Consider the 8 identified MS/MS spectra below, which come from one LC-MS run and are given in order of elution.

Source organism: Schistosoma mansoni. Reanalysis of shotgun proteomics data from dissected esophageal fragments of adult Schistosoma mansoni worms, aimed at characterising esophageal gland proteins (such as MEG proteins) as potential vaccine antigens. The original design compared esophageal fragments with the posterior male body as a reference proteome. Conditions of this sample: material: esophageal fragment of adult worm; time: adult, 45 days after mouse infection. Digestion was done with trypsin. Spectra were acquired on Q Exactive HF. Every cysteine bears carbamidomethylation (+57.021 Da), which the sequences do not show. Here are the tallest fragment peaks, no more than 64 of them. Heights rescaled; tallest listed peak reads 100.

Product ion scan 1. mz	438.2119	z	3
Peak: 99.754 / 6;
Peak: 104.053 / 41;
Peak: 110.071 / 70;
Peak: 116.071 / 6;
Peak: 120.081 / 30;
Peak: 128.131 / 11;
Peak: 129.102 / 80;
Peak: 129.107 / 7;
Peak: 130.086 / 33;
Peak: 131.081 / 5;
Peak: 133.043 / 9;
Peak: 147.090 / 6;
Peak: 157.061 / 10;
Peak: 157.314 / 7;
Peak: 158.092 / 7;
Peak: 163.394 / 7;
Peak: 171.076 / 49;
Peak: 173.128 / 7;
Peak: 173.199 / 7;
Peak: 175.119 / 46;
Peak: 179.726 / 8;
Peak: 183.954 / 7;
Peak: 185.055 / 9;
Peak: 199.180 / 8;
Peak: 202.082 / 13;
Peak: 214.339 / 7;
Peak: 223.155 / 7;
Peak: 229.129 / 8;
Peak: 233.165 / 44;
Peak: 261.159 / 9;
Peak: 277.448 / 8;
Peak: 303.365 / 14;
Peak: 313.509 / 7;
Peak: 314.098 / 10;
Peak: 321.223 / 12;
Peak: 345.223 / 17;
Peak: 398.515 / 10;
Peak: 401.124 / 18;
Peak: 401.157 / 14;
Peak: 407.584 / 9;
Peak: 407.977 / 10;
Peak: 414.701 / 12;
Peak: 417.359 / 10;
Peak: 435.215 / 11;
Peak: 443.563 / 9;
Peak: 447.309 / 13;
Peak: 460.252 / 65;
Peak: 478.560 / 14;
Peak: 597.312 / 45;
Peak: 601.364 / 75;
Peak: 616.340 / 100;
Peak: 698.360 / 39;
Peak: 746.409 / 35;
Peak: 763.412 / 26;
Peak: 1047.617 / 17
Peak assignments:
175.119 y1 +R
345.223 y3 +VA
460.252 y4 +D
597.312 y5 +H
698.360 y6 +T
435.215 y8^2+ +GN
202.082 b2 +SN
158.092 y1-NH3
229.129 y2-NH3
185.055 b2-NH3
314.098 b3-NH3
110.071 immonium H
Proposed sequence: SNELGNTHDVAR, very high, 99%
Theoretical neutral mass: 1311.6167 Da; Precursor mass error: -2.2 ppm; Backbone bonds with an ion: 7 of 11

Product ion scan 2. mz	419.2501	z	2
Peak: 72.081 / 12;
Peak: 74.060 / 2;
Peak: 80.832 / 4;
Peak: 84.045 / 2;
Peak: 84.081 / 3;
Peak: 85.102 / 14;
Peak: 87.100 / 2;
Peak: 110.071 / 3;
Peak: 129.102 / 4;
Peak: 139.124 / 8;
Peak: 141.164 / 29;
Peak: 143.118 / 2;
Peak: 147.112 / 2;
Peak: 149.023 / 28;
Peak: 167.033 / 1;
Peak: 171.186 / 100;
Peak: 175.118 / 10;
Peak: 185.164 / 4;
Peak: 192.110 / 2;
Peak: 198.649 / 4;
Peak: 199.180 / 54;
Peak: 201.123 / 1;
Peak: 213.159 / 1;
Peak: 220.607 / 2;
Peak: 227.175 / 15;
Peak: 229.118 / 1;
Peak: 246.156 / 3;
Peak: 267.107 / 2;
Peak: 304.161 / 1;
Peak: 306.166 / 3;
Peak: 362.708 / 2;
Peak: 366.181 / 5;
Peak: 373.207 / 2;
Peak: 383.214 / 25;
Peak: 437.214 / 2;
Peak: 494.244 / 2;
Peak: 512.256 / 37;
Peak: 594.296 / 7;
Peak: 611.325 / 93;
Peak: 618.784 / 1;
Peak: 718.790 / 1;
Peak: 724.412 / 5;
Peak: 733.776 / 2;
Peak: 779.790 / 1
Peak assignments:
175.118 y1 +R
246.156 y2 +A
383.214 y3 +H
512.256 y4 +E
611.325 y5 +V
306.166 y5^2+
724.412 y6 +I
362.708 y6^2+
227.175 b2 +LI
494.244 y4-H2O
594.296 y5-NH3
199.180 a2
185.164 IV-CO internal
201.123 VE-CO internal
213.159 IV internal
229.118 VE internal
267.107 EH internal
437.214 VEHA internal
72.081 immonium V
84.045 immonium E-H2O
110.071 immonium H
Proposed sequence: LIVEHAR, very high, 99%
Theoretical neutral mass: 836.4868 Da; Precursor mass error: -1.4 ppm; Backbone bonds with an ion: 6 of 6

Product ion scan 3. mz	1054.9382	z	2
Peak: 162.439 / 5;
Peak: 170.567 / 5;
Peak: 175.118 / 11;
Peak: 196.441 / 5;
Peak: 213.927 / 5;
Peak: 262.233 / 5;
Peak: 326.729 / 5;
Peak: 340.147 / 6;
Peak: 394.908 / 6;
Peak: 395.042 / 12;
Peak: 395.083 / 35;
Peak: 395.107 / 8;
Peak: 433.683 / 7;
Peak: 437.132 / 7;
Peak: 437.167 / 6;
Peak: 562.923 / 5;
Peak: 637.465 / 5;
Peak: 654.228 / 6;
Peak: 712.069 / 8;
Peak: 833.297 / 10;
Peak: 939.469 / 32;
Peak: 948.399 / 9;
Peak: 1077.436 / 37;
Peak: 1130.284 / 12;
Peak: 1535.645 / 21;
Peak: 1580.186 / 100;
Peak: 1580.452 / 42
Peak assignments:
175.118 y1 +R
948.399 y7
1077.436 y8 +E
1535.645 y12
340.147 b3-H2O
Proposed sequence: EIDESSNKEEEEEEQER, high, 90%
Theoretical neutral mass: 2107.8665 Da; Precursor mass error: -2.2 ppm; Backbone bonds with an ion: 4 of 16

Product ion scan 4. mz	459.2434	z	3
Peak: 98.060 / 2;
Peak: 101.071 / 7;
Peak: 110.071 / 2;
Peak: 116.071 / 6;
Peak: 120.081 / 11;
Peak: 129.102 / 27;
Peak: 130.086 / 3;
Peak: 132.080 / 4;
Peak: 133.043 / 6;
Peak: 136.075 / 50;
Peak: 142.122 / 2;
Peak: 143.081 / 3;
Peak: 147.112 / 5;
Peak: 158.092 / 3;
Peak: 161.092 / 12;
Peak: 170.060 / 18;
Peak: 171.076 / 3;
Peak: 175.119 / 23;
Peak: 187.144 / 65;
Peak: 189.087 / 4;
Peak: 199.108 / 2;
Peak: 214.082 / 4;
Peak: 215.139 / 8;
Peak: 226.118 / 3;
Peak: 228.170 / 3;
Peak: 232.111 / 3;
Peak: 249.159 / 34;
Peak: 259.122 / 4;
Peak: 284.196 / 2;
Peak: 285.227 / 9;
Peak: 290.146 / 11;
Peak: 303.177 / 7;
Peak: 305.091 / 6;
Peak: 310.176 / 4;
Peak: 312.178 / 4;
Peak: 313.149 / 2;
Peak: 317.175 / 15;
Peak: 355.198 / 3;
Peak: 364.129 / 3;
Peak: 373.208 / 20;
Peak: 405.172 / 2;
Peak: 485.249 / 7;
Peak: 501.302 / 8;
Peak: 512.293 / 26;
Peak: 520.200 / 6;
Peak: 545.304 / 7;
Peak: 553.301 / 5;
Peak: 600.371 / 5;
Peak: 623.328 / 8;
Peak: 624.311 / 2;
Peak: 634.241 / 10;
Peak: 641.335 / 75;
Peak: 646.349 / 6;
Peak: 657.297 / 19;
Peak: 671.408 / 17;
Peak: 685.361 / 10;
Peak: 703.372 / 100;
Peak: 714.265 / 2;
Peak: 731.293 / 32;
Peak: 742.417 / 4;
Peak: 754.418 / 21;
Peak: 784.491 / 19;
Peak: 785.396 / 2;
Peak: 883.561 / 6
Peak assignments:
147.112 y1 +K
373.208 y3 +PE
501.302 y4 +K
600.371 y5 +V
671.408 y6 +A
784.491 y7 +L
883.561 y8 +V
189.087 b2 +TS
129.102 y1-H2O
130.086 y1-NH3
355.198 y3-H2O
171.076 b2-H2O
161.092 a2
133.043 immonium C(cam)
Proposed sequence: TSSGCVLAVKPEK, high, 90%
Theoretical neutral mass: 1374.7177 Da; Precursor mass error: -6.8 ppm; Backbone bonds with an ion: 8 of 12
Another precursor seems to contribute: WPNDDDR/2 at m/z 459.19, with y1 175.119, y2 290.146, y3 405.172, y4 520.200, y5 634.241, y6 731.293

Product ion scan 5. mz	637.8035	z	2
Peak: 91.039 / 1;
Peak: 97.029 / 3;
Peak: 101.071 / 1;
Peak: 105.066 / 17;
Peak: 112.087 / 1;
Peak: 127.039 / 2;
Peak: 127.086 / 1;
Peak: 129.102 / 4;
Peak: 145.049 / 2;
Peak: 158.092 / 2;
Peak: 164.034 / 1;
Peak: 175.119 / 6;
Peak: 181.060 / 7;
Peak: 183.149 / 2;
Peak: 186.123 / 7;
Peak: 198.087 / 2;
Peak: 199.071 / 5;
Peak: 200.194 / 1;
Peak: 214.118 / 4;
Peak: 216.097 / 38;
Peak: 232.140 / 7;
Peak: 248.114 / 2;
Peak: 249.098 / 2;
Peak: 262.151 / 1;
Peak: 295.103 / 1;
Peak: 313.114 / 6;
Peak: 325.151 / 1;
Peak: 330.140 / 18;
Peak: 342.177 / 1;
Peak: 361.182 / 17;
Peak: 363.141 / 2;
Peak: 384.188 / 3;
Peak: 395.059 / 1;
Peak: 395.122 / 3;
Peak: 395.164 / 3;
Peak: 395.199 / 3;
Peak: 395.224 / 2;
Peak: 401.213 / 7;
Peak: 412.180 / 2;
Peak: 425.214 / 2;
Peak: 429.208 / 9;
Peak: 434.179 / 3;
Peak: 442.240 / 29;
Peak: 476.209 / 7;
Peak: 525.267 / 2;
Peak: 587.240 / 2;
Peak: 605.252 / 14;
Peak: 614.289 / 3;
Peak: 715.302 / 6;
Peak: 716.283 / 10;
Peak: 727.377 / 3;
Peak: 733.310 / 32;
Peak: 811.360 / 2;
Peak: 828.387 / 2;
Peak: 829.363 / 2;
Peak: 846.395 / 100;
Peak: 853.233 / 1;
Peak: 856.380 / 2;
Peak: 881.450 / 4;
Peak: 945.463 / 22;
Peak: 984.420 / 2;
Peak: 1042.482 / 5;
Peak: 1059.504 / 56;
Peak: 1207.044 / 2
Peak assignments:
175.119 y1 +R
232.140 y2 +G
361.182 y3 +E
476.209 y4 +D
605.252 y5 +E
733.310 y6 +Q
846.395 y7 +L
945.463 y8 +V
1059.504 y9 +N
216.097 b2 +SQ
330.140 b3 +N
429.208 b4 +V
158.092 y1-NH3
587.240 y5-H2O
715.302 y6-H2O
716.283 y6-NH3
828.387 y7-H2O
829.363 y7-NH3
1042.482 y9-NH3
198.087 b2-H2O
199.071 b2-NH3
313.114 b3-NH3
412.180 b4-NH3
525.267 b5-NH3
401.213 a4
186.123 NV-CO internal
214.118 NV internal
342.177 QNV internal
101.071 immonium Q
112.087 immonium R-NH3
Proposed sequence: SQNVLQEDEGR, very high, 99%
Theoretical neutral mass: 1273.5899 Da; Precursor mass error: +2.0 ppm; Backbone bonds with an ion: 9 of 10

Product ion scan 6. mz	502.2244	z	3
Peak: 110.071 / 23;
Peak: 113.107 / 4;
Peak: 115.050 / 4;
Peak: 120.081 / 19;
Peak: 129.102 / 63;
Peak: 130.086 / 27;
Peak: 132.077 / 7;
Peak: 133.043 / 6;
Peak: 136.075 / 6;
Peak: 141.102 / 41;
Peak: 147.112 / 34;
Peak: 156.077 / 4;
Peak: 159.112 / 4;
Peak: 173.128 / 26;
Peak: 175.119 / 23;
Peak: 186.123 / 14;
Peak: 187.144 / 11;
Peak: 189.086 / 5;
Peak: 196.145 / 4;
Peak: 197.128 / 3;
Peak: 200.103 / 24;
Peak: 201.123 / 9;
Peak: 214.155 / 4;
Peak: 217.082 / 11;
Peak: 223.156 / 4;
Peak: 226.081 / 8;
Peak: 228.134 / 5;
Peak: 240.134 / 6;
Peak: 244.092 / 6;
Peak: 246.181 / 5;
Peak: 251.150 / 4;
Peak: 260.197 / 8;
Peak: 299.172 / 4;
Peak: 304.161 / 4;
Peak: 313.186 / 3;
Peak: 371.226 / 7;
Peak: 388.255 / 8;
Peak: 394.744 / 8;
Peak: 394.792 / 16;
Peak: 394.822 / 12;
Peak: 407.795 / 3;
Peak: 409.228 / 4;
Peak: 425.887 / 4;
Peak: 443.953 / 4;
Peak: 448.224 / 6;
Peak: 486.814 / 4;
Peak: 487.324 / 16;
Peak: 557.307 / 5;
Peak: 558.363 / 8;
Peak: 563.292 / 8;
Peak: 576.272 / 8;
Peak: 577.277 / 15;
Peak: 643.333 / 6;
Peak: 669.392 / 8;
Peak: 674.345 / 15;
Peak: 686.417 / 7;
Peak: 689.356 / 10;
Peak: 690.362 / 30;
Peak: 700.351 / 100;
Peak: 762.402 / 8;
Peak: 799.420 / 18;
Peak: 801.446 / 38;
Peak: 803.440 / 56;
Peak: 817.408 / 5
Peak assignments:
156.077 y1 +H
409.228 y3 +RP
643.333 y5 +SF
700.351 y6 +G
799.420 y7 +V
226.081 b2-NH3
110.071 immonium H
120.081 immonium F
133.043 immonium C(cam)
Proposed sequence: NQSESCVGSFRPH, high, 90%
Theoretical neutral mass: 1503.6525 Da; Precursor mass error: -0.7 ppm; Backbone bonds with an ion: 5 of 12

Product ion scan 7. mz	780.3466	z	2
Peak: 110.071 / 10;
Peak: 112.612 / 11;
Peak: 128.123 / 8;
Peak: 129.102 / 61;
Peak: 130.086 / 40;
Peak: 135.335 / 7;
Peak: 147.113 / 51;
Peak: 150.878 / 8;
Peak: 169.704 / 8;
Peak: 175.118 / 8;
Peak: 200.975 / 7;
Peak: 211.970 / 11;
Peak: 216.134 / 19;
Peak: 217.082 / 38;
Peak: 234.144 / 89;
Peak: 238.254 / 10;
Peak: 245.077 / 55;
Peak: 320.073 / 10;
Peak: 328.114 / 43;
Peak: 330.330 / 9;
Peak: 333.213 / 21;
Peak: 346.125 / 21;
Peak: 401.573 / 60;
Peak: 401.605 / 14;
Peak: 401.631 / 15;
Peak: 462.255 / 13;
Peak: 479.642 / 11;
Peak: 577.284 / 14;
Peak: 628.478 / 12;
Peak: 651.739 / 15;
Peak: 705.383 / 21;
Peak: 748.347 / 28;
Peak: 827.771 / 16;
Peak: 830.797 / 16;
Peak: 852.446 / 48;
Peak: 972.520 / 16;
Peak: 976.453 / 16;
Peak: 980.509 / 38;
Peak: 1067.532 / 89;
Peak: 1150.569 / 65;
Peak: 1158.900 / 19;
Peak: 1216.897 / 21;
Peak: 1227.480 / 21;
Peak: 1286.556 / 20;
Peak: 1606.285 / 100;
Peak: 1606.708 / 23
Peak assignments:
147.113 y1 +K
234.144 y2 +S
333.213 y3 +V
462.255 y4 +E
577.284 y5 +D
705.383 y6 +K
852.446 y7 +F
980.509 y8 +Q
1067.532 y9 +S
245.077 b2 +DE
346.125 b3 +T
1227.480 b10
129.102 y1-H2O
130.086 y1-NH3
216.134 y2-H2O
1150.569 y10-CH4SO
328.114 b3-H2O
217.082 a2
748.347 prec-CH4SO^2+
Proposed sequence: DETM[Oxidation]SQFKDEVSK, very high, 99%
Theoretical neutral mass: 1558.6821 Da; Precursor mass error: -2.2 ppm; Backbone bonds with an ion: 11 of 12

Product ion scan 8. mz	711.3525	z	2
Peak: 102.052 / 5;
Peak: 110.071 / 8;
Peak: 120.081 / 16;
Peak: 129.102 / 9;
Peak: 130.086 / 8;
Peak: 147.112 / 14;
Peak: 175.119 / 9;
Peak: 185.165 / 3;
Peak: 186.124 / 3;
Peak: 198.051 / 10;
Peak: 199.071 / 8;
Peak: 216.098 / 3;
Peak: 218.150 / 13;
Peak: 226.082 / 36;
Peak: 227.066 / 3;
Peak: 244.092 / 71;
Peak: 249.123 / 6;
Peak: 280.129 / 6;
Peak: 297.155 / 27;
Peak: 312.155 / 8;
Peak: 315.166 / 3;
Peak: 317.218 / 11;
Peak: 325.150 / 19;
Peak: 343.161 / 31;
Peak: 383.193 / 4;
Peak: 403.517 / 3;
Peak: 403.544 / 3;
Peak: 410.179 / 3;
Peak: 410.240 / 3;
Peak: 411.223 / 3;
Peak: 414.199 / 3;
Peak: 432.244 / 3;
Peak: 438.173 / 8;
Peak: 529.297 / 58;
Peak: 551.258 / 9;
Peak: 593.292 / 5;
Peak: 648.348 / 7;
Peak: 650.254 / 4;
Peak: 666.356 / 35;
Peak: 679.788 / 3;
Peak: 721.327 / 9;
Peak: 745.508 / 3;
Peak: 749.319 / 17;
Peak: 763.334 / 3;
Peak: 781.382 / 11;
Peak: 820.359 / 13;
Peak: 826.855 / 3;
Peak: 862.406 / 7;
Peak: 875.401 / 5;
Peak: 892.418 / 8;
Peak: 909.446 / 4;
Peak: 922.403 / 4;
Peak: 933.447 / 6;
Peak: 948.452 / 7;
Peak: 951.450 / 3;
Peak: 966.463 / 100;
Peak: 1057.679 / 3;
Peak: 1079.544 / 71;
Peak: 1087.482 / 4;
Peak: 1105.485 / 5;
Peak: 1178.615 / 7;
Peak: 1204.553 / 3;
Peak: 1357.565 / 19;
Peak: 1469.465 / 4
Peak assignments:
147.112 y1 +K
218.150 y2 +A
317.218 y3 +V
432.244 y4 +D
529.297 y5 +P
666.356 y6 +H
781.382 y7 +D
909.446 y8 +Q
966.463 y9 +G
1079.544 y10 +L
1178.615 y11 +V
244.092 b2 +EN
343.161 b3 +V
1105.485 b10
1204.553 b11 +V
129.102 y1-H2O
130.086 y1-NH3
648.348 y6-H2O
892.418 y8-NH3
948.452 y9-H2O
226.082 b2-H2O
227.066 b2-NH3
325.150 b3-H2O
875.401 b8-H2O
1087.482 b10-H2O
216.098 a2
315.166 a3
312.155 PDV internal
383.193 PDVA internal
414.199 LGQD internal
438.173 GQDH internal
110.071 immonium H
Proposed sequence: ENVLGQDHPDVAK, very high, 99%
Theoretical neutral mass: 1420.6947 Da; Precursor mass error: -3.0 ppm; Backbone bonds with an ion: 11 of 12